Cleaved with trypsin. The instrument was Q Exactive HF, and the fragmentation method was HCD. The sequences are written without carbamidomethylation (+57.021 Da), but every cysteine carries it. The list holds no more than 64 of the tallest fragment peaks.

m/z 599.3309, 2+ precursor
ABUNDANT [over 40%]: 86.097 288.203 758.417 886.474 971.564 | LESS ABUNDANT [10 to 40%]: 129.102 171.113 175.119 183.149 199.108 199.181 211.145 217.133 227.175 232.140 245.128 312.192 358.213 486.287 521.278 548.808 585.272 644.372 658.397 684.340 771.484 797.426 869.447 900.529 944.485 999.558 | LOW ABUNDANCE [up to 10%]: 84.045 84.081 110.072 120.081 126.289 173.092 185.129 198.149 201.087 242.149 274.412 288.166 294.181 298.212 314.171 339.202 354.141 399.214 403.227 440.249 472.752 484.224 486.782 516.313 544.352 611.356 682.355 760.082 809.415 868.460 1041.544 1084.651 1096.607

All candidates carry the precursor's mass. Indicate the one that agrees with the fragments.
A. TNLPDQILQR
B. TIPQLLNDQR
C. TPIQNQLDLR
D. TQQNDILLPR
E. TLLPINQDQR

C.

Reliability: confident, 99%
Matched peaks: [(288.20, "y2"), (86.10, "Imm-L/I"), (886.47, "y7"), (758.42, "y6"), (999.56, "y8"), (183.15, "internal-PI-CO"), (171.11, "a2"), (175.12, "y1"), (199.11, "b2"), (869.45, "y7-NH3"), (312.19, "b3"), (548.81, "y9^2"), (644.37, "y5"), (211.15, "internal-PI"), (516.31, "y4"), (339.20, "internal-PIQ"), (84.05, "Imm-Q-NH3"), (294.18, "b3-H2O"), (403.23, "y3"), (242.15, "internal-IQ"), (440.25, "b4"), (868.46, "y7-H2O"), (1096.61, "y9"), (682.36, "b6")]
Probably co-isolated: GVPFLVTHDGR [z=2] - y2 232.14, y4 484.22, y5 585.27, y6 684.34, y7 797.43, y9 1041.54